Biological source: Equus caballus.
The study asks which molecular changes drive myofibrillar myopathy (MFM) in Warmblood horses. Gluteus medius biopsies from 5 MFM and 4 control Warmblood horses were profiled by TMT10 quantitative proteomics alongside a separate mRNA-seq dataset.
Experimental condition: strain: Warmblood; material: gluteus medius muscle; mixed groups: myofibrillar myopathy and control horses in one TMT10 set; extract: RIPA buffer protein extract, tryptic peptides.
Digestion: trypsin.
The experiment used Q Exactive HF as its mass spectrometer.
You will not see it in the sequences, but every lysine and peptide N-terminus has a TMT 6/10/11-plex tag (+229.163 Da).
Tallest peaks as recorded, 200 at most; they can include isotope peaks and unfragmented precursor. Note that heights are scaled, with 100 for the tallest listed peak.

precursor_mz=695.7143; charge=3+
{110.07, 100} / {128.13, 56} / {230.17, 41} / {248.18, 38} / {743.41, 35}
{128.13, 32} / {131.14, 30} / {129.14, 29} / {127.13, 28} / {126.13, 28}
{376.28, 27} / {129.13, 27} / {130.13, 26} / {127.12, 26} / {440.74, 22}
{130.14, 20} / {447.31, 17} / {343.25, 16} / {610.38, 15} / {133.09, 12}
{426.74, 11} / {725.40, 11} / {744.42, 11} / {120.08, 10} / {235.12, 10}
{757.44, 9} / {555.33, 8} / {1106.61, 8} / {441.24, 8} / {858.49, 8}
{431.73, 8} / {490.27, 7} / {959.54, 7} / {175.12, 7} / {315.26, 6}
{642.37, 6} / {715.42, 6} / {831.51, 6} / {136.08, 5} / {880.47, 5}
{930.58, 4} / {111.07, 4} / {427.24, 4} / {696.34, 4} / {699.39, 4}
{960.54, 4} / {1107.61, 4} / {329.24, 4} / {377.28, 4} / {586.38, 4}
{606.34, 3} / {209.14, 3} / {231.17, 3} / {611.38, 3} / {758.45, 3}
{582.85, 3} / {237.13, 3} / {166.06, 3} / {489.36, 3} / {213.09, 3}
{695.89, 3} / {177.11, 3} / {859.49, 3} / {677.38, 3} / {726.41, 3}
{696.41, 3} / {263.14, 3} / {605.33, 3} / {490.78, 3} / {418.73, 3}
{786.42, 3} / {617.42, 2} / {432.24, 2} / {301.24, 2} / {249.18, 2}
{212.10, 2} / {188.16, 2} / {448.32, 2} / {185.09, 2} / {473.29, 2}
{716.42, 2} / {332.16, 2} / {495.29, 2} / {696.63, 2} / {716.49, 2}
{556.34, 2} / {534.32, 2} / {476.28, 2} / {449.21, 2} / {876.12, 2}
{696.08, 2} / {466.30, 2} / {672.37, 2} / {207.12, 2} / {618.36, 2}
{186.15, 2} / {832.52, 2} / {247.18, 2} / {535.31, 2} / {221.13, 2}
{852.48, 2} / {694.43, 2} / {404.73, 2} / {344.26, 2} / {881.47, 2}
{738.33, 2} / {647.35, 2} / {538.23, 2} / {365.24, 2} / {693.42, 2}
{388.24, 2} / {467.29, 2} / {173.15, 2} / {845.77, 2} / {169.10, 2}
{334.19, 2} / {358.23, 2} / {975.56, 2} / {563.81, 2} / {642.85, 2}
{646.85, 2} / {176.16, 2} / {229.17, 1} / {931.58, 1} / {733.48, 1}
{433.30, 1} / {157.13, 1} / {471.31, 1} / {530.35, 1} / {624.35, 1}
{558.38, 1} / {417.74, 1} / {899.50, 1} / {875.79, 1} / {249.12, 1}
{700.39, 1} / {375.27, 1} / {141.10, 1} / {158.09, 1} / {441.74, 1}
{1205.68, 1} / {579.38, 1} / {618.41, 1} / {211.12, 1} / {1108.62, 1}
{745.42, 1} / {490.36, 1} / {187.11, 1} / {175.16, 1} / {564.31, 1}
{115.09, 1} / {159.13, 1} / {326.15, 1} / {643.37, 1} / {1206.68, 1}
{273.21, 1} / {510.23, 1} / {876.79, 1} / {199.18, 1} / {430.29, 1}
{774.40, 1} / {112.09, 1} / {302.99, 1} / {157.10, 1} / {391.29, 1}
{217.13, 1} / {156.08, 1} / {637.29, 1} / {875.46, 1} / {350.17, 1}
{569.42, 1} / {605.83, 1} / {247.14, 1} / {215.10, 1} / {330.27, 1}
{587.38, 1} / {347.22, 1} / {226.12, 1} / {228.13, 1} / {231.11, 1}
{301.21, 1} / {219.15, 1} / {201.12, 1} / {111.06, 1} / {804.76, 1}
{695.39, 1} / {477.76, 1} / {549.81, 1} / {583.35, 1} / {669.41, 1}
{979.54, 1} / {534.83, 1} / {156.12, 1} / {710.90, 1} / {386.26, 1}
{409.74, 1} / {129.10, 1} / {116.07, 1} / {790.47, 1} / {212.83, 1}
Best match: IPDSTHVFTTFYAK
Assignment confidence: confident, 99%
Other candidates: none found
Calculated mass: 2084.1348 Da
Error: -6.6 ppm
Matched intensity: 74%
Bond coverage: 12 of 13
Source protein: Transmembrane protein 70 (TMEM70, F7DKX3)
Protein positions: 340-353
Taxon: Equus caballus
Neutral mass: 2084.121 Da
Residues whose order the peaks leave open: P2-D3
Matched peaks:
| m/z | ion |
|---|---|
| 110.07 | imm(H) |
| 111.07 | imm(H) iso1 |
| 120.08 | imm(F) |
| 126.13 | reporter ion |
| 127.12 | reporter ion |
| 127.13 | reporter ion |
| 128.13 | reporter ion |
| 128.13 | reporter ion |
| 129.13 | reporter ion |
| 129.14 | reporter ion |
| 130.13 | reporter ion |
| 130.14 | reporter ion |
| 131.14 | reporter ion |
| 136.08 | imm(Y) |
| 185.09 | int. PD-CO |
| 209.14 | int. HV-CO |
| 213.09 | int. PD |
| 219.15 | int. VF-CO |
| 221.13 | int. FT-CO |
| 230.17 | whole tag |
| 231.11 | int. FT-H2O |
| 231.17 | whole tag iso1 |
| 237.13 | int. HV |
| 247.14 | int. VF |
| 249.12 | int. FT |
| 315.26 | a1 |
| 326.15 | int. STH |
| 332.16 | int. FTT-H2O |
| 343.25 | b1 |
| 344.26 | b1 iso1 |
| 350.17 | int. FTT |
| 376.28 | y1 |
| 377.28 | y1 iso1 |
| 430.29 | y2-NH3 |
| 431.73 | b6-H2O^2 |
| 432.24 | b6-H2O^2 iso1 |
| 440.74 | b6^2 |
| 441.24 | b6^2 iso1 |
| 441.74 | b6^2 iso2 |
| 447.31 | y2 |
| 448.32 | y2 iso1 |
| 490.27 | b7^2 |
| 490.78 | b7^2 iso1 |
| 538.23 | int. PDSTH |
| 555.33 | b3 |
| 556.34 | b3 iso1 |
| 563.81 | b8^2 |
| 564.31 | b8^2 iso1 |
| 605.33 | b9-H2O^2 |
| 605.83 | b9-H2O^2 iso1 |
| 610.38 | y3 |
| 611.38 | y3 iso1 |
| 624.35 | b4-H2O |
| 637.29 | int. PDSTHV |
| 642.37 | b4 |
| 643.37 | b4 iso1 |
| 715.42 | a5 |
| 716.42 | a5 iso1 |
| 725.40 | b5-H2O |
| 726.41 | b5-H2O iso1 |
| 743.41 | b5 |
| 744.42 | b5 iso1 |
| 745.42 | b5 iso2 |
| 757.44 | y4 |
| 758.45 | y4 iso1 |
| 852.48 | a6 |
| 858.49 | y5 |
| 859.49 | y5 iso1 |
| 880.47 | b6 |
| 881.47 | b6 iso1 |
| 959.54 | y6 |
| 960.54 | y6 iso1 |
| 979.54 | b7 |
| 1106.61 | y7 |
| 1107.61 | y7 iso1 |
| 1108.62 | y7 iso2 |
| 1205.68 | y8 |
| 1206.68 | y8 iso1 |